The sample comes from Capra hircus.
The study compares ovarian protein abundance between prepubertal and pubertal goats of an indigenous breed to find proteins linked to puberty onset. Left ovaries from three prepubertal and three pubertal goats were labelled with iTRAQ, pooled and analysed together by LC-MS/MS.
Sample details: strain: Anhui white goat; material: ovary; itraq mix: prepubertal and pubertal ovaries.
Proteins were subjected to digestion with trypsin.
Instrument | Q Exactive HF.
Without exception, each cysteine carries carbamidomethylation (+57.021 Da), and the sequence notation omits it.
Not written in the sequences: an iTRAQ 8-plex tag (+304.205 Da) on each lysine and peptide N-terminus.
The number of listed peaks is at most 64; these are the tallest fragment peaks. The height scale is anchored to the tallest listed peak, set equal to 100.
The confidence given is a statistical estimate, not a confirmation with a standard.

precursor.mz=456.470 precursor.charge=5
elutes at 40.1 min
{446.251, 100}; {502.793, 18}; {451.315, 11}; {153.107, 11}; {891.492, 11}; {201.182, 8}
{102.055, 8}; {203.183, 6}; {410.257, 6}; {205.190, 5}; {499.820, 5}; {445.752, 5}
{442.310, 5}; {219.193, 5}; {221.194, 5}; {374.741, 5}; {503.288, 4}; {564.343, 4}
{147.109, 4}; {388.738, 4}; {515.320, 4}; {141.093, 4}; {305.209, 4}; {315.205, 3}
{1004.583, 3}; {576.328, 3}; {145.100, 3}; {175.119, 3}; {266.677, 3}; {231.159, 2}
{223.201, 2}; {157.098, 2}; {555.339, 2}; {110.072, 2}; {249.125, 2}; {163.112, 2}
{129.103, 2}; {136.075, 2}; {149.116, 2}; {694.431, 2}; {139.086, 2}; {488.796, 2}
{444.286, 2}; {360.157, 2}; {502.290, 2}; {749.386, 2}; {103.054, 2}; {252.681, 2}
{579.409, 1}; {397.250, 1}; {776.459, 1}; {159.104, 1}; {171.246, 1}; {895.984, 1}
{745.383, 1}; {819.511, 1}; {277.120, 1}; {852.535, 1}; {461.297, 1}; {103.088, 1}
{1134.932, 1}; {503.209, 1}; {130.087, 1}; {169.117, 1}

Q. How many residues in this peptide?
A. 11 residues in total.

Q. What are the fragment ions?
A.
y(1)+: 451.315
y(2)++: 442.310
y(3)++: 499.820
y(4)++: 564.343
b(1)++: 231.159
b(2)++: 266.677
b(3)++: 315.205
b(4)+: 776.459
b(4)++: 388.738
b(5)+: 891.492
b(5)++: 446.251
b(6)+: 1004.583
b(6)++: 502.793
b(7)++: 576.328
y(4)-H2O++: 555.339
b(2)-NH3+: 515.320
Imm-E: 102.055
tag ion: 305.209

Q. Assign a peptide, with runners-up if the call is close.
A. RAPFDLFEN[+0.9840]KK
Match confidence: very high, 99%
Lower-ranked matches: none

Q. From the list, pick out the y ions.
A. y1, y2, y3 and y4.